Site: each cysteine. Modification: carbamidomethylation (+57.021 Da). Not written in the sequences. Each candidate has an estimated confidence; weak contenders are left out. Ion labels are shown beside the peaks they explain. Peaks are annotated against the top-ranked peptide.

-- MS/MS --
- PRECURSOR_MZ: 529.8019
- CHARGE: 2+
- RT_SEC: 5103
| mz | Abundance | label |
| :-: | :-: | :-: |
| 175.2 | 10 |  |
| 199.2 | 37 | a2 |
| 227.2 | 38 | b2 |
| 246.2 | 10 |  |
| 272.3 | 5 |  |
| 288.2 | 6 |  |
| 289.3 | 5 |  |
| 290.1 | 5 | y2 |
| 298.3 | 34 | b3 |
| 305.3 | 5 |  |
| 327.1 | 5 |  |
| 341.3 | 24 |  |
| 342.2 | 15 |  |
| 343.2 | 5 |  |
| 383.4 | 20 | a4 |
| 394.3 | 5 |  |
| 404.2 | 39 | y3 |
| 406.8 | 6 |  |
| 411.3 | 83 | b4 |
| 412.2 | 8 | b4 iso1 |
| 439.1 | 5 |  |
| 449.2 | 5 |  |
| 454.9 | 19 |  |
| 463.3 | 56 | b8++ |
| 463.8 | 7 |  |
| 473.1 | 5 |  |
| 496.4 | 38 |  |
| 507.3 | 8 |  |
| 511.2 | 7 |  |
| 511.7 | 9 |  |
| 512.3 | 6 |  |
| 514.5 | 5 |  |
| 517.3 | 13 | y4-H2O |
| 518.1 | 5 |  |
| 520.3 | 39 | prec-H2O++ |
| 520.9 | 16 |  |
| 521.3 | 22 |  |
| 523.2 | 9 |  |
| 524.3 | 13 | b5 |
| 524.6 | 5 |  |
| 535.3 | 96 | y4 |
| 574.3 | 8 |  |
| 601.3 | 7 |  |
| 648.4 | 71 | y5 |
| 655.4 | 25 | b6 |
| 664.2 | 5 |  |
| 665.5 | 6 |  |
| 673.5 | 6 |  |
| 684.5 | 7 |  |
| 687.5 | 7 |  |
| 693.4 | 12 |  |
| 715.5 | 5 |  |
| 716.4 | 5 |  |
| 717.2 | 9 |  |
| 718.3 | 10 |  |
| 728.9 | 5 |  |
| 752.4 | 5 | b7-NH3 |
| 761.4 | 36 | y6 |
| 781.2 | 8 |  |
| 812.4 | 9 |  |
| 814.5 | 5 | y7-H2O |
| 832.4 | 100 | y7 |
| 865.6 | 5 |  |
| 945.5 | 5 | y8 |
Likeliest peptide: ILALLMNRD
Probability correct: 0.99
Alternative assignments: n/a
Mods: none; Chemical formula: C46H83N13O13S; Intensity explained: 65%; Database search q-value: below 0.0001

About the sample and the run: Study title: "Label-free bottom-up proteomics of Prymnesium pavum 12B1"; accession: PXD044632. Derived from Prymnesium parvum. Conditions of this sample: strain: 12B1; material: lyophilized cell pellet; extract: tryptic peptides (urea/SDS lysate). Protein digestion was performed with trypsin. The measurements used Orbitrap Fusion as the mass spectrometer and CID for fragmentation. The fragment scans are low resolution (about ±0.5 m/z).